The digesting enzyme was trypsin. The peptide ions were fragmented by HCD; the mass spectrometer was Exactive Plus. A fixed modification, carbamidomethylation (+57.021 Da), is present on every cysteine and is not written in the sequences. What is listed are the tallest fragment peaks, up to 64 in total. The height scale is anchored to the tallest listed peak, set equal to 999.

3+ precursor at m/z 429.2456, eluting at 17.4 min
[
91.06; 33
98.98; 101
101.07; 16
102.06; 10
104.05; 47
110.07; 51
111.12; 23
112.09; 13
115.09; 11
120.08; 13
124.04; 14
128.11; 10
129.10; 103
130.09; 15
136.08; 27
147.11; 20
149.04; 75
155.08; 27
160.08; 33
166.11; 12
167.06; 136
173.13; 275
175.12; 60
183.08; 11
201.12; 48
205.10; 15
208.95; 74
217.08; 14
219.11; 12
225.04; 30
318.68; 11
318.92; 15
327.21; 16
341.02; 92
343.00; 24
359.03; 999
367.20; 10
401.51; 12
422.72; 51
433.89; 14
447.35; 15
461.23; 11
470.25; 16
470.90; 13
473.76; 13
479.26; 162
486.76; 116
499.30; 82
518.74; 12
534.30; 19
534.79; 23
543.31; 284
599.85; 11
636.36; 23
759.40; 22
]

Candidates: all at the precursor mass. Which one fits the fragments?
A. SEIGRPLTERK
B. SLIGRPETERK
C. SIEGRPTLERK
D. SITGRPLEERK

SLIGRPETERK, listed as B.

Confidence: almost certain
Annotated peaks:
ion	m/z
y9^2	543.31
a2	173.13
y8^2	486.76
y1-18	129.10
b2	201.12
y9-17^2	534.79
y6	759.40
y1	147.11
y9-18^2	534.30
int. IGR	327.21
y1-17	130.09
imm(R-17)	112.09
y10^2	599.85
imm(E)	102.06